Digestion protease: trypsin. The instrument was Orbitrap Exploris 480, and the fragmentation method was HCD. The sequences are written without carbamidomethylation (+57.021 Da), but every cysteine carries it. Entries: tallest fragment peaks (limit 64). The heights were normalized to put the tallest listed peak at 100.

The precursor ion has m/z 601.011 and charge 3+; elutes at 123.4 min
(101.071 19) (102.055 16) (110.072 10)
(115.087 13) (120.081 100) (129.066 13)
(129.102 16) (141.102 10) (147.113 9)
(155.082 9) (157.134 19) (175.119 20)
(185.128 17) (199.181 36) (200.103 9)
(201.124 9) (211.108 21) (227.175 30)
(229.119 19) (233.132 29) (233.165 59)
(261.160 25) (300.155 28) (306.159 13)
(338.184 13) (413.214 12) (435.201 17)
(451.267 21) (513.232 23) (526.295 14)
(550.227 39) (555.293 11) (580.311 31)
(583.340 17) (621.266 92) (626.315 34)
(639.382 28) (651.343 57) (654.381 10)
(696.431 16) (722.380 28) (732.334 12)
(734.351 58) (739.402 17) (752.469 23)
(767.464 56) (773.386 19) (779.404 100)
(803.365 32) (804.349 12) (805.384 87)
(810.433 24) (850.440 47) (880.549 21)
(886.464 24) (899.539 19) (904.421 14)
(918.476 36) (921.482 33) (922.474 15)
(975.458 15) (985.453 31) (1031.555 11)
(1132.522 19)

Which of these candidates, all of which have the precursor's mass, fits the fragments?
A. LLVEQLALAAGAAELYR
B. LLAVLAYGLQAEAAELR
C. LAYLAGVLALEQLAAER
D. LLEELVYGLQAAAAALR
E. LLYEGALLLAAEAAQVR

A, LLVEQLALAAGAAELYR. Counting the matched b and y ions gives 14 for A, 2 for B, 2 for C, 2 for D and 2 for E.

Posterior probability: 0.99
Matched peaks: {"Q immonium": 101.071, "E immonium": 102.055, "y(1)": 175.119, "a(2)": 199.181, "internal AAG": 200.103, "b(2)": 227.175, "y(2)": 338.184, "y(3)": 451.267, "y(4)": 580.311, "b(5)": 583.340, "y(5)": 651.343, "b(6)": 696.431, "y(6)": 722.380, "b(7)": 767.464, "y(7)": 779.404, "y(8)": 850.440, "b(8)": 880.549, "y(9)": 921.482}
Probably mixed in: M(ox)IADLEDVFILLHEK (3+, m/z 601.32): y(1) 147.113, y(3) 413.214, y(4) 526.295, y(5) 639.382, y(6) 752.469, b(7) 804.349, y(7) 899.539